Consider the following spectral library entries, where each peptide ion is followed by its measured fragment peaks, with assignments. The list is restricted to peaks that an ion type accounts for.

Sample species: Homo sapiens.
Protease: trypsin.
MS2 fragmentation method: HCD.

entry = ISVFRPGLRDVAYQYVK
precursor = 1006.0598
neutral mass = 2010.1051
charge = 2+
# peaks
101.071/297 [imm Q] 112.087/99 [imm R-NH3]
120.081/187 [imm F] 129.102/875 [y1-H2O]
130.086/276 [y1-NH3] 136.076/1000 [imm Y]
147.113/617 [y1] 201.123/228 [b2]
246.181/320 [y2] 264.135/81 [internal YQ-CO]
282.181/387 [b3-H2O] 292.129/315 [internal YQ]
363.167/153 [internal AYQ] 409.244/307 [y3]
537.304/100 [y4] 603.361/568 [b5]
700.361/109 [y5] 771.400/97 [y6]
870.465/181 [y7] 1124.623/165 [b10-NH3]
1294.717/150 [b12-NH3] 1408.760/364 [y12]
1457.798/108 [b13-NH3]
Match probability: 0.99

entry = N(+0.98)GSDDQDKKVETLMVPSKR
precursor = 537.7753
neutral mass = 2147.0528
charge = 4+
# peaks
145.062/60 [a2] 173.057/81 [b2]
175.121/106 [y1] 244.155/287 [y4++]
260.089/19 [b3] 293.689/31 [y5++]
375.118/21 [b4] 390.249/105 [y3]
487.303/1000 [y4] 533.273/42 [prec-H2O++++]
533.524/19 [prec-H2O++++ M+1] 591.990/19 [y15+++]
609.273/18 [b11++] 630.333/51 [y16+++]
659.348/75 [y17+++] 659.801/38 [b12++]
678.355/51 [y18+++] 678.688/83 [y18+++ M+1]
707.332/81 [b13-H2O++] 716.339/97 [b13++]
772.851/52 [b14-H2O++] 781.860/66 [b14++]
830.502/18 [y7]
Match probability: 0.99